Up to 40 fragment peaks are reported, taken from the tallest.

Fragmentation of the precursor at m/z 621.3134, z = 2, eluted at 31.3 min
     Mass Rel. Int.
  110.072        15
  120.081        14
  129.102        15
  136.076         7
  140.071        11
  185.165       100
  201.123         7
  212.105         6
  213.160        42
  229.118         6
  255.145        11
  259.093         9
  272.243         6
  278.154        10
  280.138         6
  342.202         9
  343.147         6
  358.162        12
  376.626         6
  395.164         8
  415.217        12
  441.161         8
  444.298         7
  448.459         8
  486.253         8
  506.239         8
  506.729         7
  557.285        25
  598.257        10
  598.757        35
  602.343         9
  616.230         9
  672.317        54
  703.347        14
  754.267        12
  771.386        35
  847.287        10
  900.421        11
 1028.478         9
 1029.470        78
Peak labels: 278.15: y2 +MK, 415.22: y3 +H, 486.25: y4 +A, 557.29: y5 +A, 672.32: y6 +N[Deamidated], 771.39: y7 +V, 900.42: y8 +E, 1029.47: y9 +E, 213.16: b2 +LV, 342.20: b3 +E, 129.10: y1-H2O, 506.24: y9-H2O^2+, 506.73: y9-NH3^2+, 185.17: a2, 201.12: int VE-CO, 229.12: int VE, 259.09: int EE, 358.16: int VEE, 110.07: imm(H)
Proposed sequence: LVEEVN[Deamidated]AAHMK (0.99)
Elemental formula: C53H88N14O18S | Monoisotopic mass: 1240.6122 Da | Intensity explained: 69% | Observed mass: 1240.612 Da

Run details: Sample: Homo sapiens. Fragmentation technique: HCD.